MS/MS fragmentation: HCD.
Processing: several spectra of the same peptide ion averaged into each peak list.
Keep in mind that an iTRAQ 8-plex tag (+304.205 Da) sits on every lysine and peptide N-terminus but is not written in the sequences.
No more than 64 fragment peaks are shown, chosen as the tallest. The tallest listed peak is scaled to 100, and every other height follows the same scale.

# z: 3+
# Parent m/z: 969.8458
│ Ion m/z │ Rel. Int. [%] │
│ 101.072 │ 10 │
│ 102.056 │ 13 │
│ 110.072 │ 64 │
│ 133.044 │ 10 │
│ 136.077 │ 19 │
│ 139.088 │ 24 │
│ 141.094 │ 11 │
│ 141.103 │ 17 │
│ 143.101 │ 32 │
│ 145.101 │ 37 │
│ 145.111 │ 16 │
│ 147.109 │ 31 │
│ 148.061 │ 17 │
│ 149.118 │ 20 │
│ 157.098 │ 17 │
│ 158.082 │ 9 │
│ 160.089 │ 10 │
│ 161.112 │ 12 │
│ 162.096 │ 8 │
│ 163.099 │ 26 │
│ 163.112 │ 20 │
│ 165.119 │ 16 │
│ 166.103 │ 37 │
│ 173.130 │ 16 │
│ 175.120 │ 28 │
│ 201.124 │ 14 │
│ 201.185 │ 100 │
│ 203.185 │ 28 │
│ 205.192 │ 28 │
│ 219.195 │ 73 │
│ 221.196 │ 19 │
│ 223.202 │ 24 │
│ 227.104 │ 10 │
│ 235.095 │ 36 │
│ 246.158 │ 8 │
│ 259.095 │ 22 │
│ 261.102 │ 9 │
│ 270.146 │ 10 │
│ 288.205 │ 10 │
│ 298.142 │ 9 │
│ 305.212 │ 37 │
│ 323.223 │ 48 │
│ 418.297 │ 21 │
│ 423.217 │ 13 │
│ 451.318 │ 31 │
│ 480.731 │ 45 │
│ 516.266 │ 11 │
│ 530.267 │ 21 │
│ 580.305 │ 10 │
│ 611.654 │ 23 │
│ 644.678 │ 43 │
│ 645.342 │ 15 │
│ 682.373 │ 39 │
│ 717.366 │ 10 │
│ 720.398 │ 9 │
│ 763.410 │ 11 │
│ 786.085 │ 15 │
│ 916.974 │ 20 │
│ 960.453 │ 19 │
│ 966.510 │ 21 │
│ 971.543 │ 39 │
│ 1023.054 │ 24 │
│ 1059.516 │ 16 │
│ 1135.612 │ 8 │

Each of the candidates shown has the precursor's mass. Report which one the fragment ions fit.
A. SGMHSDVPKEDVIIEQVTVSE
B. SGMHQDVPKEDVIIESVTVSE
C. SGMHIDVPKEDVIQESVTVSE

(B)

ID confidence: firm
Fragment matches:
- 101.07: imm(Q)
- 102.06: imm(E)
- 110.07: imm(H)
- 148.06: y1
- 235.10: y2
- 305.21: cleaved tag
- 423.22: b5²⁺
- 480.73: b6²⁺
- 516.27: y5-H2O
- 530.27: b7²⁺
- 580.31: b3
- 717.37: b4
- 916.97: b11²⁺
- 960.45: b6
- 966.51: b12²⁺
- 1023.05: b13²⁺
- 1059.52: b7
- 1135.61: b15-NH3²⁺